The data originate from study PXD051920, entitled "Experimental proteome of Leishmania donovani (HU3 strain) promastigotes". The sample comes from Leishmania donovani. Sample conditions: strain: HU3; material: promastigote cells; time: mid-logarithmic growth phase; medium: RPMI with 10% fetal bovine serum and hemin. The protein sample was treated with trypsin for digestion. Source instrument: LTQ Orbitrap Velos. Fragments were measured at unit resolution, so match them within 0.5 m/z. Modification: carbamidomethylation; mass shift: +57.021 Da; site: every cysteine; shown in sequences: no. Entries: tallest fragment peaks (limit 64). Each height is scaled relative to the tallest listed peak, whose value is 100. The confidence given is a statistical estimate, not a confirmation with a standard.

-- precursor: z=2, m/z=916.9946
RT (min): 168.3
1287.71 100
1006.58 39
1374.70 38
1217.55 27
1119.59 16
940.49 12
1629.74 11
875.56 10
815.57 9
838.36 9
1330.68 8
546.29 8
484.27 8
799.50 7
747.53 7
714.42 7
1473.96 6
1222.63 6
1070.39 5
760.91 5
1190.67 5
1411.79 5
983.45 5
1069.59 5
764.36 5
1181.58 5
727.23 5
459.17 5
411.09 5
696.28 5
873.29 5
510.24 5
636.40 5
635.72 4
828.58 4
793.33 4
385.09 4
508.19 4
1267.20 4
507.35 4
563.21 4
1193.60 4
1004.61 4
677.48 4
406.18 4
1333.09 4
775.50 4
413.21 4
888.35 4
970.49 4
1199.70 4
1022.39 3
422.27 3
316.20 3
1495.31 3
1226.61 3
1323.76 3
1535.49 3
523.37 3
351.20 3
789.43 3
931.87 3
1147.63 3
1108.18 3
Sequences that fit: {"TEEVSPAIIEQLTAFGK": 0.99}
Formula: C82H133N19O28
Monoisotopic mass: 1831.9567 Da
Explained intensity: 59%
Bond coverage: 13 of 16
Measured neutral mass: 1831.975 Da
Residues the ladder does not order: T1-E3, G16-K17
Fragment ions:
351.20 y3
422.27 y4
523.37 y5
636.40 y6
764.36 y7
1006.58 y9
1119.59 y10
1190.67 y11
1287.71 y12
1374.70 y13
1473.96 y14
459.17 b4
546.29 b5
714.42 b7
940.49 b9
1069.59 b10
1411.79 b13
1629.74 b15
747.53 y7-NH3
875.56 y8-H2O
696.28 b7-H2O
799.50 a8